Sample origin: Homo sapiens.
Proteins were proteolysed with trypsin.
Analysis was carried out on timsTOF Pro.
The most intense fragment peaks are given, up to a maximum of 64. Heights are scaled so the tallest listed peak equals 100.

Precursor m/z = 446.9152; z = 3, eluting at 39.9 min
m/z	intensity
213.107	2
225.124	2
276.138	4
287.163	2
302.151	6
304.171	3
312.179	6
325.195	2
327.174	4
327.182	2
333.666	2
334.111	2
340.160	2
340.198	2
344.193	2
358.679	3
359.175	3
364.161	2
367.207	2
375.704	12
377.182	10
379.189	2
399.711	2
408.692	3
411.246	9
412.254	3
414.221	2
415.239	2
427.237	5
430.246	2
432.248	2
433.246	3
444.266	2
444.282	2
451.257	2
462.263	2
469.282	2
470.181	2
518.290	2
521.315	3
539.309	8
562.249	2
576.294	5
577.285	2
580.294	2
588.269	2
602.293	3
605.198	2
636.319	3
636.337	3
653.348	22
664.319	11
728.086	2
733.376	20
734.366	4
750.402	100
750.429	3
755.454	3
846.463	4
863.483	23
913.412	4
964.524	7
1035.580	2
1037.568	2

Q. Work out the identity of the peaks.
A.
y2+ +HR	312.18
y3+ +V	411.25
y4+ +Q	539.31
y5+ +N	653.35
y5++	327.17
y6+ +P	750.40
y6++	375.70
y7+ +L	863.48
y7++	432.25
y8+ +T	964.52
y9+ +A	1035.58
y9++	518.29
b3+ +VGF	304.17
y5-NH3+	636.32
y6-NH3+	733.38
y7-NH3+	846.46
int(PNQ)	340.16
int(GFAT)	377.18
int(FATL)	433.25

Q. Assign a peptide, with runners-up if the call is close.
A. VGFATLPNQVHR, confident